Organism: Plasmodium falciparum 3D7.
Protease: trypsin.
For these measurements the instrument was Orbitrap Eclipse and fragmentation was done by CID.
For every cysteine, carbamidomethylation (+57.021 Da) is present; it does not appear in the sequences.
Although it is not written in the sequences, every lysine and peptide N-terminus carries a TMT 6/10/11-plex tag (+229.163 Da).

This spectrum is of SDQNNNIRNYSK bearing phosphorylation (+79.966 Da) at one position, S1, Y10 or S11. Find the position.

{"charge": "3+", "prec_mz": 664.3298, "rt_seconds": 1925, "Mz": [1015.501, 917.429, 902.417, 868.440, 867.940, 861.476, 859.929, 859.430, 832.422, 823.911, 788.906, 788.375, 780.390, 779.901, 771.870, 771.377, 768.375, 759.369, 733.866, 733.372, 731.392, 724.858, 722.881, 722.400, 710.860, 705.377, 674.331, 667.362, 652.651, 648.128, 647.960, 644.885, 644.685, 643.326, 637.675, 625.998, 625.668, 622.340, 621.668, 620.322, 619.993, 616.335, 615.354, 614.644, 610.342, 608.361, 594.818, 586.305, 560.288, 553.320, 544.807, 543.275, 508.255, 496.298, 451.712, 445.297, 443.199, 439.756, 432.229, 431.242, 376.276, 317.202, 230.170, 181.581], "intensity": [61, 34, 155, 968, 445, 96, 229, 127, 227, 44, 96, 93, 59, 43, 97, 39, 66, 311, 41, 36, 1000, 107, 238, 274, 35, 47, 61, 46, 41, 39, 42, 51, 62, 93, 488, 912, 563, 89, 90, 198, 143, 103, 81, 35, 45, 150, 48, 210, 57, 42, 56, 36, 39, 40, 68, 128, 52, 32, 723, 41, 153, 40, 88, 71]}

The location is S11: SDQNNNIRNYS(ph)K. S11 accounts for y2 at 543.275 and b10 2+ at 724.858, which Y10 cannot do. The assignment to S11 agrees with b2 at 432.229, b8 2+ at 586.305 and b6 at 902.417, while the assignment to S1 does not.

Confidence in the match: very strong
Explained peaks:
731.392	y10-H3PO4 2+
432.229	b2
759.369	b11-H3PO4 2+
722.400	y4-H3PO4
586.305	b8 2+
902.417	b6
376.276	y1
608.361	y3-H3PO4
445.297	y2-H3PO4
724.858	b10 2+
771.870	y10-NH3 2+
788.906	y11-H3PO4 2+
643.326	b9 2+
788.375	b5
230.170	whole tag
674.331	b4
1015.501	b7
560.288	b3
667.362	y9-H3PO4 2+
610.342	y8-H3PO4 2+
553.320	y7-H3PO4 2+
496.298	y6-H3PO4 2+
317.202	b1
771.377	y10-H2O 2+
543.275	y2
439.756	y5-H3PO4 2+